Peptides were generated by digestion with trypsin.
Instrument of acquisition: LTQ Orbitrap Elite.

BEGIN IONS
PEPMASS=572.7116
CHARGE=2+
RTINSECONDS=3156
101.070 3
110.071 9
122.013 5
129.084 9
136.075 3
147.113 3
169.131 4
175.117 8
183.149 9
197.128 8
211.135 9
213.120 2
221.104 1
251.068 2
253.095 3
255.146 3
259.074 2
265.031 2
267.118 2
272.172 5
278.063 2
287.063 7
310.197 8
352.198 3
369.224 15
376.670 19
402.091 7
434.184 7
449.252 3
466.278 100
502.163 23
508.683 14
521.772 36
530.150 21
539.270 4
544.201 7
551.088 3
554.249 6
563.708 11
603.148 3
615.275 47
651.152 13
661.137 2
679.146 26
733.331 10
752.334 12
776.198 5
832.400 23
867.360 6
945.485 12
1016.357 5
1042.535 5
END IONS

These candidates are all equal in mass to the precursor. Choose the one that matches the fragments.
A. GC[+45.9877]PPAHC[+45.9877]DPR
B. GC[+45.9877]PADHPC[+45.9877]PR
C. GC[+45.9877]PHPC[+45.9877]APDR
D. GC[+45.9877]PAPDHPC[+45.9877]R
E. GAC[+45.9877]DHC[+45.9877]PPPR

E: GAC[+45.9877]DHC[+45.9877]PPPR.

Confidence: 99%
Peak assignments:
466.278	y4
615.275	y5
679.146	b6
530.150	b5
376.670	y6^2
369.224	y3
508.683	y8^2
651.152	a6
752.334	y6
563.708	parent-H2O^2
110.071	imm(H)
175.117	y1
402.091	internal-C[+45.9877]DH
544.201	y9^2
434.184	y7^2
287.063	internal-HC[+45.9877]
867.360	y7
272.172	y2
1016.357	y8
776.198	b7
101.070	a2
551.088	internal-C[+45.9877]DHC[+45.9877]
449.252	y4-NH3
352.198	y3-NH3
253.095	internal-DH
255.146	y2-NH3
661.137	b6-H2O
278.063	b3
265.031	internal-C[+45.9877]D